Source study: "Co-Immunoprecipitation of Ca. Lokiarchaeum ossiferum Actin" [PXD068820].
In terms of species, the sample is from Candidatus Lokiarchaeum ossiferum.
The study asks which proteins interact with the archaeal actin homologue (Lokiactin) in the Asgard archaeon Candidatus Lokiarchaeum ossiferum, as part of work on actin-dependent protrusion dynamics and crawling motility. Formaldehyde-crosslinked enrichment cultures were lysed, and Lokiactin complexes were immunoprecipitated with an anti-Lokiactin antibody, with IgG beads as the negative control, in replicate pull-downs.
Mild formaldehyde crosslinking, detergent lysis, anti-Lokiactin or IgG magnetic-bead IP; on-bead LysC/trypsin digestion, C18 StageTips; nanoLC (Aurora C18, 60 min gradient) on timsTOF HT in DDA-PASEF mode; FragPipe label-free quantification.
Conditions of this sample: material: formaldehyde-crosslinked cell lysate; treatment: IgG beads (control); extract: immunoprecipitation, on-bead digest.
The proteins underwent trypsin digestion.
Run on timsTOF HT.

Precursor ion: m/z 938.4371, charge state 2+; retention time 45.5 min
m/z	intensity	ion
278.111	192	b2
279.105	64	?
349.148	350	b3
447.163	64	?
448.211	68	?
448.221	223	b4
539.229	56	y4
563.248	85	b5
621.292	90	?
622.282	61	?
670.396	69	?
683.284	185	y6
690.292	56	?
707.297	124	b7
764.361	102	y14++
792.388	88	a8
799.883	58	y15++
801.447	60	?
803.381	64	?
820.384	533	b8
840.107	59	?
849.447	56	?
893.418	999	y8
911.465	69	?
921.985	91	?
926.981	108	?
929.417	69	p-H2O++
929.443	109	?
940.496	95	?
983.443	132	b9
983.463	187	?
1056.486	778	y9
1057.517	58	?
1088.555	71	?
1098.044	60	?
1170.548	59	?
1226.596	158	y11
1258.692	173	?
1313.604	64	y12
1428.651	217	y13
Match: NYAVDSGIYPLGSC(+57.02)TMK, 99%
PTMs: carbamidomethylation on C14
Calculated monoisotopic mass: 1874.8543 Da
Precursor error: +2.9 ppm
Intensity explained: 71%
Backbone bonds with an ion: 10 of 16
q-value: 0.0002
Taxon: Candidatus Lokiarchaeum
Precursor neutral mass: 1874.860 Da